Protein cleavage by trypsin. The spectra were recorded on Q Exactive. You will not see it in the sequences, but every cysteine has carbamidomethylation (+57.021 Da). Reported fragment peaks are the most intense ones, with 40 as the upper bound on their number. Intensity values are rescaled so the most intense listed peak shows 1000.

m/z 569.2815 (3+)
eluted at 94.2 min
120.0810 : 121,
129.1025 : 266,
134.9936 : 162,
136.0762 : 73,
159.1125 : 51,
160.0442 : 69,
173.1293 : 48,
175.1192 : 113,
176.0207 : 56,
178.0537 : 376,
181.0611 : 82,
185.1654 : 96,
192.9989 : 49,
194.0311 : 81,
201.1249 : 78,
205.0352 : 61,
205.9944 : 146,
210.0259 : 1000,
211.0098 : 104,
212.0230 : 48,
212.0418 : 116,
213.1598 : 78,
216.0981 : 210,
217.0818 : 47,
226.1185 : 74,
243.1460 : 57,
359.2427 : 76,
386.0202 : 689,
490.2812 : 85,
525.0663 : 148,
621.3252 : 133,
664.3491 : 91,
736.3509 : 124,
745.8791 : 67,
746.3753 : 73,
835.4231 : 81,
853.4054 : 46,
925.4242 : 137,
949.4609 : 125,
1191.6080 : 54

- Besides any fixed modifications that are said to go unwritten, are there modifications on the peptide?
  No modifications to list.

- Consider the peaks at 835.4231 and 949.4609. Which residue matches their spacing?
  The observed gap, 114.0378, agrees with the residue mass of asparagine (N), 114.0429.

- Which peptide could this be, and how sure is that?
  SQADINKNVDMMLAR (confidence 99%)

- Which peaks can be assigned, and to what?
  175.1192 is y1; 359.2427 is y3; 490.2812 is y4; 621.3252 is y5; 736.3509 is y6; 835.4231 is y7; 949.4609 is y8; 1191.6080 is y10; 745.8791 is y13^2; 216.0981 is b2; 853.4054 is b8-H2O; 746.3753 is y13^2+i

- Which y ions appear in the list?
  y1, y3, y4, y5, y6, y7, y8, y10 and y13.

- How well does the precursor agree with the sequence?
  A theoretical m/z of 569.2835 puts the error at -3.5 ppm.

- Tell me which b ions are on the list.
  b2.

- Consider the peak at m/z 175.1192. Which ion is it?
  Peak m/z 175.1192 -> y1: the last residue (R), charge 1+.